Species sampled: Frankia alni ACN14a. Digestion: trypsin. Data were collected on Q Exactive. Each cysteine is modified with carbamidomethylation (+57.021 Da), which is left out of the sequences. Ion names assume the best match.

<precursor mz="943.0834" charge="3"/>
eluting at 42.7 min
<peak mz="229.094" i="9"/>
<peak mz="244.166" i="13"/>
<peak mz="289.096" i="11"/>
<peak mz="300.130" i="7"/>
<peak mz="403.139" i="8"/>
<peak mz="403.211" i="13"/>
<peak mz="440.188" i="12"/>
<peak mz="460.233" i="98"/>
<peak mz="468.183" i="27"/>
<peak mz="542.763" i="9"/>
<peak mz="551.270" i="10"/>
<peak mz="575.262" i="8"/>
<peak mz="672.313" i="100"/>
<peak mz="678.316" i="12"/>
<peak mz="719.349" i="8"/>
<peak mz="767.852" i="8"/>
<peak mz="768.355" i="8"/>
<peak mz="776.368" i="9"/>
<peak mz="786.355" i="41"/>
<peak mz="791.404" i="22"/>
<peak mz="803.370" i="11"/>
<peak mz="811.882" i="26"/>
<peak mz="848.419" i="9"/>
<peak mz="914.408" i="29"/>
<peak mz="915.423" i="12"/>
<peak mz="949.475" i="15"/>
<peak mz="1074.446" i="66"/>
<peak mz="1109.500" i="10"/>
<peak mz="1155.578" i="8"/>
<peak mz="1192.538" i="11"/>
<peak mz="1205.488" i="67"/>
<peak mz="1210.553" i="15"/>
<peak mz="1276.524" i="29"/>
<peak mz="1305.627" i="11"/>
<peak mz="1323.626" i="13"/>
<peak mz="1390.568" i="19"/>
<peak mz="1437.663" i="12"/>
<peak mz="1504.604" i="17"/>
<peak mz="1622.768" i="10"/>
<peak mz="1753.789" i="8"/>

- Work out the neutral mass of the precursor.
  Subtract 1.00728 from the m/z and multiply the result by 3: 2826.228 Da.

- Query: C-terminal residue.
  R, arginine.

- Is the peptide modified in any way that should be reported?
  None.

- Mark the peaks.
  403.211: y3; 460.233: y4; 575.262: y5; 672.313: y6; 786.355: y7; 914.408: y8; 1074.446: y9; 1205.488: y10; 1276.524: y11; 1390.568: y12; 1504.604: y13; 468.183: b5; 678.316: b7; 791.404: b8; 848.419: b9; 949.475: b10; 1109.500: b11; 1210.553: b12; 1323.626: b13; 1437.663: b14; 719.349: b14(2+); 776.368: b15(2+); 1622.768: b16; 811.882: b16(2+); 1753.789: b17; 768.355: y7-18; 1192.538: b12-18; 1305.627: b13-18; 767.852: b15-17(2+); 803.370: b16-17(2+); 440.188: a5; 229.094: internal NN; 289.096: internal CQ; 300.130: internal NNA; 403.139: internal CQN

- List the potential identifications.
  SEGGHPLLGTCTLNNAMCQNPDGPMR
Assignment confidence: 99%
Runners-up: none in contention

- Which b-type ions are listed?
  b5, b7, b8, b9, b10, b11, b12, b13, b14, b15, b16 and b17.